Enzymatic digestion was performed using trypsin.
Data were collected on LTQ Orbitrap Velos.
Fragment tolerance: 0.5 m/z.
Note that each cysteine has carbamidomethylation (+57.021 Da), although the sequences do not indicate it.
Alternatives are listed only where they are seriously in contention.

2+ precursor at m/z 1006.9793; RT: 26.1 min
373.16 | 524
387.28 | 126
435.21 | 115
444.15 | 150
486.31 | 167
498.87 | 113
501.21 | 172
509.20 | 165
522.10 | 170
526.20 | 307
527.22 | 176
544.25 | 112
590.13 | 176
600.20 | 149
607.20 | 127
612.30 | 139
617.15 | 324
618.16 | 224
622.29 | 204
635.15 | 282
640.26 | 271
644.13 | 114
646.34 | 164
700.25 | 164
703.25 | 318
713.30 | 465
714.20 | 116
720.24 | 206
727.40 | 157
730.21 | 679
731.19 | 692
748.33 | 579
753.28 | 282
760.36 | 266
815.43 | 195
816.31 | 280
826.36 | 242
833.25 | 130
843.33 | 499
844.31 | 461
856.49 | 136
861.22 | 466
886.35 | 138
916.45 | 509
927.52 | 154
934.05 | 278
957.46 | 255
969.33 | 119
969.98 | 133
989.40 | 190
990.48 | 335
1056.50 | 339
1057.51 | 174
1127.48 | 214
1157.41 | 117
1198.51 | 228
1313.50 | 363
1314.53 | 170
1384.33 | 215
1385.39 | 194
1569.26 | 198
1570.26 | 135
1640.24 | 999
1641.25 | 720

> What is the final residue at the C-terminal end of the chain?
Glycine, i.e. G.

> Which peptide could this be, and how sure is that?
LGKSNQVEAEAADAGQAPEAG - 99%

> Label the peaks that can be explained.
373.16  y4
444.15  y5
612.30  y7-17
700.25  y8
727.40  b7
815.43  y9
856.49  b8
886.35  y10
927.52  b9
934.05  b19(2+)
957.46  y11
1056.50  b10
1057.51  b10+i
1127.48  b11
1157.41  y13
1198.51  b12
1313.50  b13
1314.53  b13+i

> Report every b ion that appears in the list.
b7, b8, b9, b10, b11, b12, b13 and b19.

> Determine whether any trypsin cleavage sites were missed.
Total missed: 1 (after K3).

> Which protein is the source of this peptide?
Peripherin-2 (Prph2, P17438), residues 326 to 346.